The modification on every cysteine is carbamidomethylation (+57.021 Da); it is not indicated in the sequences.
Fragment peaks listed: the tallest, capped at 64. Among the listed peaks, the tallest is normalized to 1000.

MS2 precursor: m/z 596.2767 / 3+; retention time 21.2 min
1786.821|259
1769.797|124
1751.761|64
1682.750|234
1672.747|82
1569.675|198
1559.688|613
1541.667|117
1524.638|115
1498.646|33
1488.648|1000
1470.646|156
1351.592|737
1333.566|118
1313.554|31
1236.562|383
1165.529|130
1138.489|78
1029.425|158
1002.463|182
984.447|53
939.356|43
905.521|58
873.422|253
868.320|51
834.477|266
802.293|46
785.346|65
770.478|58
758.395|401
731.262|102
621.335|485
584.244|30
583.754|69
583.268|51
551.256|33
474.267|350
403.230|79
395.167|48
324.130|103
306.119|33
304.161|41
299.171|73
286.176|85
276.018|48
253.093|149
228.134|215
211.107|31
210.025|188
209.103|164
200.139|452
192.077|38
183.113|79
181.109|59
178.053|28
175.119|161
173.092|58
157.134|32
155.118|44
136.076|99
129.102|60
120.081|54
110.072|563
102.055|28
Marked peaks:
m/z 175.119: y1
m/z 304.161: y2
m/z 403.230: y3
m/z 474.267: y4
m/z 621.335: y5
m/z 758.395: y6
m/z 873.422: y7
m/z 1002.463: y8
m/z 1165.529: y9
m/z 583.268: y9(2+)
m/z 1236.562: y10
m/z 1351.592: y11
m/z 1488.648: y12
m/z 1559.688: y13
m/z 228.134: b2
m/z 299.171: b3
m/z 551.256: b5
m/z 1029.425: b9
m/z 1313.554: b11
m/z 984.447: y8-18
m/z 1470.646: y12-18
m/z 1541.667: y13-18
m/z 211.107: b2-17
m/z 200.139: a2
m/z 1786.821: precursor
m/z 181.109: internal-AH-28
m/z 209.103: internal-AH
m/z 253.093: internal-HD
m/z 324.130: internal-AHD
m/z 395.167: internal-AHDA
m/z 102.055: Imm-E
m/z 110.072: Imm-H
m/z 120.081: Imm-F
m/z 136.076: Imm-Y
Interpretation: NLAHDAYEDHFAVER, 99%
Modifications: none
Formula: C78H111N23O26
Calculated monoisotopic mass: 1785.8071 Da
Error: +0.7 ppm
Intensity explained: 75%
Bond coverage: 13 of 14
Source protein: Hemerythrin hhe cation binding subfamily protein (ACA1_272250, L8HFD2)
Species: Acanthamoeba castellanii
Measured neutral mass: 1785.808 Da

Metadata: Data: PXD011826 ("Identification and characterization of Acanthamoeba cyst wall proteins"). The biological material was derived from Acanthamoeba castellanii str. Neff. Cysts bead-beaten, cyst walls purified on Percoll gradient and membrane filtration, reduced, alkylated, trypsin or chymotrypsin digestion; C18 nanoUPLC, 2-40% ACN gradient 40 or 90 min, Q Exactive or Q Exactive HF, data-dependent. Conditions of this sample: strain: Neff; material: purified mature cyst walls. Digestion: trypsin.